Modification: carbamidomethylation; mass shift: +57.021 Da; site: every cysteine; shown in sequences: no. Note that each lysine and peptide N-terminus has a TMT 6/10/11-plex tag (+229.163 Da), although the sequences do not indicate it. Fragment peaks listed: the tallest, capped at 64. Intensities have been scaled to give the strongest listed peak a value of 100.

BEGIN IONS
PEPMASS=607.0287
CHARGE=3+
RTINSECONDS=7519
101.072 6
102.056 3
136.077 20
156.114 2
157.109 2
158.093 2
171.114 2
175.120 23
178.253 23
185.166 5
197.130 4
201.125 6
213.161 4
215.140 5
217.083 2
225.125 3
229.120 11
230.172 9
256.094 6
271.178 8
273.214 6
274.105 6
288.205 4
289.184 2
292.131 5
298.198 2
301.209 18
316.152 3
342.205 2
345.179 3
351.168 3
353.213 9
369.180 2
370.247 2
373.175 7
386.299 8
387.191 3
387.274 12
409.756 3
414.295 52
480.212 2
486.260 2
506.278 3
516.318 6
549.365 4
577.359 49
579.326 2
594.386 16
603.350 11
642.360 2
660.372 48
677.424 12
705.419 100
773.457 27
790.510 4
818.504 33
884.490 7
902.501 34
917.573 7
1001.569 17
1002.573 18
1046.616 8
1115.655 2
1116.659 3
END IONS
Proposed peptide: AIYQIVEIGSEVLR (confidence 0.99)
Chemical formula: C80[13C]4H140N19[15N]O24
Intensity explained: 87%
Cleavages seen: 13 of 13
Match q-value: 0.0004
Measured neutral mass: 1818.064 Da
Order not fixed by the main ion series: none
Identified fragments:
mz,ion
705.419,b4
414.295,b2
577.359,b3
660.372,y6
902.501,y8
818.504,b5
773.457,y7
175.120,y1
136.077,immonium Y
1002.573,y9 13C
301.209,b1
1001.569,y9
387.274,y3
677.424,a4
603.350,y5
229.120,internal VE
230.172,whole tag
1046.616,b7
271.178,y2-NH3
386.299,a2
917.573,b6
373.175,internal GSEV
884.490,y8-H2O
274.105,internal GSE
101.072,immonium Q
256.094,internal GSE-H2O
516.318,y4
273.214,a1
201.125,internal VE-CO
292.131,internal YQ
185.166,internal IV-CO
549.365,a3
288.205,y2
790.510,a5
213.161,internal IV
102.056,immonium E
387.191,internal EIGS
316.152,internal SEV
217.083,internal SE
642.360,y6-H2O
158.093,y1-NH3
370.247,y3-NH3
171.114,internal IG
157.109,y1-H2O
342.205,internal IVE

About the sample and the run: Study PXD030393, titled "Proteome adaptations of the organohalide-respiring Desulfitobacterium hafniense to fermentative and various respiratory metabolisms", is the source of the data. Taxonomy: Desulfitobacterium hafniense DCB-2. Conditions of this sample: strain: DCB-2; material: cells; extract: OFF-Gel peptide fraction; fraction: 02. The sample was digested using trypsin. Peptides were fragmented with HCD and the spectra were recorded on Orbitrap Fusion Lumos.